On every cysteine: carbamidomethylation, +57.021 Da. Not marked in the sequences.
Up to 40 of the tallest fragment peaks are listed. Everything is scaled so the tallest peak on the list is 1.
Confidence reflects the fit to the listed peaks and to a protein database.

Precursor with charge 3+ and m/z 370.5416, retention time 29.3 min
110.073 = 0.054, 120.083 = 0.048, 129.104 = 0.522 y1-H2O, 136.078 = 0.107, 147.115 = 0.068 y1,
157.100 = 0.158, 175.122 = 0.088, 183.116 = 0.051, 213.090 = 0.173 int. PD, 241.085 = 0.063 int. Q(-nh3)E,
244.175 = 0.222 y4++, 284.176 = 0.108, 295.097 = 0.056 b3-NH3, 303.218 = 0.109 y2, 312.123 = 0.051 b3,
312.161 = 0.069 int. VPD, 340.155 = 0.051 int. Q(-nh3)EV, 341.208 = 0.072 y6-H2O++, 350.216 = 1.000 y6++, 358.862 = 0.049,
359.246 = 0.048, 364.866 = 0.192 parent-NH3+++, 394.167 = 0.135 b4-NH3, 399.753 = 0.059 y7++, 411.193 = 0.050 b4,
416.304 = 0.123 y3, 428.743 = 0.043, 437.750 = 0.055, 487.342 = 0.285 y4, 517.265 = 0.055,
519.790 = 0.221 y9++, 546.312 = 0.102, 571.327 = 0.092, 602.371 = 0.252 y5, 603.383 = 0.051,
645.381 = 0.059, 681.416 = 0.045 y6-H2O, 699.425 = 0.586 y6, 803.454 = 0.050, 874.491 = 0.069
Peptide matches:
1. AQ(-nh3)EVPDAIRK - 0.75

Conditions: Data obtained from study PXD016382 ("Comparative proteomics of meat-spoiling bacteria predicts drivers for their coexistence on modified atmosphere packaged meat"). Sample details: material: bacterial cells; medium: meat simulation medium; time: exponential growth phase. Protein cleavage by trypsin. The spectra come from Q Exactive HF-X, and fragmentation was by HCD.